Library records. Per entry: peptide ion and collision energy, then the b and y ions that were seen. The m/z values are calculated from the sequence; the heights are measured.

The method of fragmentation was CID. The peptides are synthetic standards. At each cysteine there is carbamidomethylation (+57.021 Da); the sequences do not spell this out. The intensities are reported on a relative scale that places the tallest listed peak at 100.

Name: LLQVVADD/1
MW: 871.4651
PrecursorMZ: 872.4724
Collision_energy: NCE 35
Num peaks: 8
355.234 23 b3
419.177 2 y4
454.302 40 b4
518.246 9 y5
553.371 94 b5
624.408 94 b6
646.304 14 y6
739.435 100 b7

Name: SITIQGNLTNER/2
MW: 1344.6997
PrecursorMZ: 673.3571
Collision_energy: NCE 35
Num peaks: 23
201.123 3 b2
302.171 11 b3
304.162 9 y2
415.255 11 b4
418.204 21 y3
466.233 16 y8^2+
519.252 38 y4
522.775 14 y9^2+
543.314 15 b5
573.299 80 y10^2+
600.335 7 b6
629.841 4 y11^2+
632.336 14 y5
714.378 4 b7
746.379 18 y6
803.401 100 y7
827.462 12 b8
928.510 9 b9
931.459 88 y8
1042.553 7 b10
1044.543 12 y9
1145.591 14 y10
1171.595 5 b11

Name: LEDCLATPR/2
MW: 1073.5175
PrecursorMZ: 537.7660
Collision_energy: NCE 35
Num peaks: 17
175.119 3 y1
243.134 24 b2
272.172 38 y2
358.161 7 b3
373.219 65 y3
416.703 5 y7^2+
444.257 37 y4
481.224 12 y8^2+
518.192 7 b4
557.341 13 y5
631.276 17 b5
702.313 40 b6
717.371 11 y6
803.360 20 b7
832.398 100 y7
900.413 1 b8
961.441 4 y8

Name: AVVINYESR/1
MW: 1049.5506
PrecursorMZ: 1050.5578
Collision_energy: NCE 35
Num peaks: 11
383.265 23 b4
391.194 17 y3
497.308 9 b5
554.257 63 y4
660.372 100 b6
668.300 49 y5
781.384 54 y6
789.414 16 b7
876.446 17 b8
880.452 61 y7
979.521 26 y8

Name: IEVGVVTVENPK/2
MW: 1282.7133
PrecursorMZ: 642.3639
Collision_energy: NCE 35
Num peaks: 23
243.134 19 b2
244.166 7 y2
342.202 10 b3
358.208 24 y3
399.224 11 b4
443.256 6 y8^2+
471.766 2 y9^2+
487.251 24 y4
498.292 35 b5
521.301 36 y10^2+
585.822 4 y11^2+
586.320 59 y5
597.361 25 b6
687.367 60 y6
698.408 40 b7
786.436 100 y7
797.477 11 b8
885.504 51 y8
926.519 19 b9
942.525 40 y9
1040.562 11 b10
1041.594 54 y10
1170.636 1 y11

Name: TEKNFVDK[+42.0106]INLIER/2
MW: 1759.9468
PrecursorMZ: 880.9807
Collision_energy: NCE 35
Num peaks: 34
304.162 11 y2
359.193 5 b3
417.246 20 y3
417.703 4 b7^2+
473.235 11 b4
502.756 2 b8^2+
530.330 15 y4
559.298 2 b9^2+
571.332 5 y9^2+
616.320 2 b10^2+
620.304 17 b5
644.373 62 y5
644.867 11 y10^2+
672.862 3 b11^2+
701.888 7 y11^2+
719.372 25 b6
729.404 4 b12^2+
757.457 43 y6
765.936 89 y12^2+
793.925 2 b13^2+
830.457 5 y13^2+
834.399 51 b7
927.562 99 y7
1004.505 11 b8
1042.589 100 y8
1117.589 24 b9
1141.658 69 y9
1231.632 9 b10
1288.726 45 y10
1344.716 13 b11
1402.769 59 y11
1457.800 15 b12
1530.864 3 y12
1586.842 14 b13

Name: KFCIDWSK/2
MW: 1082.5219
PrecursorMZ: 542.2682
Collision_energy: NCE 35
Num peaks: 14
234.145 7 y2
276.171 5 b2
404.687 1 y6^2+
420.224 70 y3
436.201 3 b3
478.221 6 y7^2+
535.251 12 y4
549.285 3 b4
648.335 17 y5
664.312 62 b5
808.366 53 y6
850.392 9 b6
937.424 17 b7
955.434 100 y7

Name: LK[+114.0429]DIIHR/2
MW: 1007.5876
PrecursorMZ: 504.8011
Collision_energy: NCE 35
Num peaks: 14
175.119 17 y1
269.677 2 y4^2+
312.178 34 y2
356.229 20 b2
417.745 6 b6^2+
425.262 32 y3
448.259 49 y6^2+
471.256 18 b3
538.346 25 y4
584.340 11 b4
653.373 100 y5
697.424 18 b5
834.483 20 b6
895.511 3 y6

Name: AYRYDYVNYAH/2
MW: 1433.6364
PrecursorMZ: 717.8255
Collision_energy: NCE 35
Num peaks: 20
227.114 6 y2
390.177 6 y3
391.209 4 b3
466.219 1 b7^2+
504.220 9 y4
523.241 6 b8^2+
554.272 2 b4
603.289 6 y5
604.772 8 b9^2+
640.291 5 b10^2+
669.299 27 b5
682.307 3 y10^2+
766.352 17 y6
832.362 7 b6
881.379 3 y7
931.431 15 b7
1044.442 4 y8
1045.474 18 b8
1208.537 21 b9
1279.574 100 b10